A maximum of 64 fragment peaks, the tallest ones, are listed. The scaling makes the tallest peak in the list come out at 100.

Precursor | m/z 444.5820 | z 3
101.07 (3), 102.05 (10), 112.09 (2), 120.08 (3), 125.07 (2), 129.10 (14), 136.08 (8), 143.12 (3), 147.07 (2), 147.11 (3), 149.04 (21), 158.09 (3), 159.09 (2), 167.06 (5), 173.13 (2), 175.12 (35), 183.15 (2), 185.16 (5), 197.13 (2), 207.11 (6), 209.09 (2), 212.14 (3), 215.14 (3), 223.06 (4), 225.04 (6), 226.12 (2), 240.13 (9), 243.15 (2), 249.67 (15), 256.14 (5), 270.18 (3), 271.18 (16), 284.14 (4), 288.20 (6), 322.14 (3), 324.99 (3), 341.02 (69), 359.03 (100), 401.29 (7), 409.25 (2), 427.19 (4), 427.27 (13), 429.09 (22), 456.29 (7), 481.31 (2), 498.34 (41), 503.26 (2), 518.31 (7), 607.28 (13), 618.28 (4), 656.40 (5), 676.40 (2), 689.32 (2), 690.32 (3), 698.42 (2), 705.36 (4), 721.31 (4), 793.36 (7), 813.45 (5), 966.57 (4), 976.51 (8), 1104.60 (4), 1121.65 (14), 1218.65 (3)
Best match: INKYDAEPLLR
Confidence in the match: very strong, 99%
Alternative assignments: none
Molecular formula: C60H98N16O18
Monoisotopic mass: 1330.7245 Da
Precursor error: -0.2 ppm
Share of listed intensity explained: 30%
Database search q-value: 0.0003
Neutral mass: 1330.724 Da
Order not shown by the fragments: none
Fragment ions:
- 102.05: immonium E
- 112.09: immonium R-17
- 136.08: immonium Y
- 158.09: y(1)-17
- 175.12: y(1)
- 249.67: y(4)^2
- 271.18: y(2)-17
- 288.20: y(2)
- 401.29: y(3)
- 481.31: y(4)-17
- 498.34: y(4)
- 698.42: y(6)
- 705.36: b(6)
- 813.45: y(7)
- 976.51: y(8)
- 1104.60: y(9)
- 1218.65: y(10)

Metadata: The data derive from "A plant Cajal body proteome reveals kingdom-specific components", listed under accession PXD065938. Organism: Nicotiana benthamiana. Recorded for this sample: material: leaf nuclear fractions and isolated Cajal bodies; extract: fluorescence-activated sorted nuclei and particles, crosslink reversed; method: label-free, Orbitrap Exploris 480, top20 HCD; pooled peak list. Cleaved with trypsin. Charge deconvolution was applied to those fragments whose charge was readable.